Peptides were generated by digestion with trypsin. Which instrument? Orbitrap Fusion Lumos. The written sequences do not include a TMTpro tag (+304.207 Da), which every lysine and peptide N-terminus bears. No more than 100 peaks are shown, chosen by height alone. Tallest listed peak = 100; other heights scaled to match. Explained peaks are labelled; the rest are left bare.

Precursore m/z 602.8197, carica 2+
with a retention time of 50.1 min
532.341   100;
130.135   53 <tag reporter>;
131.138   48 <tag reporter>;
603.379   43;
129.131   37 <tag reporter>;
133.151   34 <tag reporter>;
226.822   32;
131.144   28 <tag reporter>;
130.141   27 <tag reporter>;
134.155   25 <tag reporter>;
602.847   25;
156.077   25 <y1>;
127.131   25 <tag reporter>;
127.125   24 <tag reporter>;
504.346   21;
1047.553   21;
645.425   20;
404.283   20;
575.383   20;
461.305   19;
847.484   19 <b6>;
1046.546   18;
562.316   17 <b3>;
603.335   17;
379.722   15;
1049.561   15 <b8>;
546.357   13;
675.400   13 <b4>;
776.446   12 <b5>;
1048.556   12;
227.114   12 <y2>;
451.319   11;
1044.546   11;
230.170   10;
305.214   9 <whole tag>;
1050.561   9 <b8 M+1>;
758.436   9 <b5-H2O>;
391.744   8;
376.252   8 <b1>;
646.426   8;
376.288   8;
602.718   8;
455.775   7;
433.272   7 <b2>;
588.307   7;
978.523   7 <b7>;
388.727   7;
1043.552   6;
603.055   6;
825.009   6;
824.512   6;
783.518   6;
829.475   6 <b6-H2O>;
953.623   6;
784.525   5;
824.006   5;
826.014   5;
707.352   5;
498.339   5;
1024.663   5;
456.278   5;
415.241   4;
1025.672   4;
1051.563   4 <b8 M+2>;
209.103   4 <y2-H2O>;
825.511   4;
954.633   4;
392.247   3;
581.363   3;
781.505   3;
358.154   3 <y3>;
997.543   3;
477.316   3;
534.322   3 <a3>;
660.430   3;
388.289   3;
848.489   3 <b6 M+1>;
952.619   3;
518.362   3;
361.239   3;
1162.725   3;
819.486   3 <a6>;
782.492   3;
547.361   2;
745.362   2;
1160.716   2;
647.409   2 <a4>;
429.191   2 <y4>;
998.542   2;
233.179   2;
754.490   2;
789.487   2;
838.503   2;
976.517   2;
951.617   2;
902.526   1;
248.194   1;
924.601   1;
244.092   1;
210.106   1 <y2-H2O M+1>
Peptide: AGEITAMAH, probability 0.99
Mods: only the fixed ones
Calculated mass: 1203.6242 Da
Share of listed intensity explained: 44%
Bond coverage: 8 of 8
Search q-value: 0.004
Cleavage: one end was not made by the enzyme
Residues the ladder does not order: none